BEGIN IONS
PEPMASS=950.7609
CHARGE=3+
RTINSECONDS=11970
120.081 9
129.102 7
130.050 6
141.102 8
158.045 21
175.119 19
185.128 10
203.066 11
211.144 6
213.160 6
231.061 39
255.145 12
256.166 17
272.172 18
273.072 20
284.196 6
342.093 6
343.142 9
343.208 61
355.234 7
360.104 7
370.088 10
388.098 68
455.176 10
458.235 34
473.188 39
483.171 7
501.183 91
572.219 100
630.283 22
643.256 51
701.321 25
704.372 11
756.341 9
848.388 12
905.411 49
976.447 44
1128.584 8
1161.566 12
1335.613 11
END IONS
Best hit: [Acetyl]-DDDIAALVVDNGSGMC[Carbamidomethyl]KAGFAGDDAPRA, probability 90%
Mods: acetylation on the N-terminus and carbamidomethylation on C16 | Elemental formula: C117H184N34O45S2 | Calculated mass: 2849.2596 Da | Intensity explained: 73% | Bond coverage: 11 of 27 | From protein: Actin, cytoplasmic 1 (ACTB, P60709) | Organism: Homo sapiens | Observed mass: 2849.261 Da
Labelled peaks: 343.208: y3; 701.321: y7; 976.447: y10; 1335.613: y13; 158.045: b1; 273.072: b2; 388.098: b3; 501.183: b4; 572.219: b5; 643.256: b6; 756.341: b7; 370.088: b3-H2O; 483.171: b4-H2O; 130.050: a1; 360.104: a3; 473.188: a4; 185.128: int IA; 203.066: int DD-CO; 213.160: int LV; 231.061: int DD; 256.166: int IAA; 284.196: int ALV; 355.234: int AALV; 120.081: imm. F

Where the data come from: The sample derives from Homo sapiens. The study maps proteome changes in primary human peripheral blood mononuclear cells upon inflammatory stimulation and the counter-regulation by dexamethasone. This dataset holds the nuclear protein fraction of inflammation-stimulated cells from three donors, each split into four parts measured in duplicate. How were the ions fragmented? By HCD.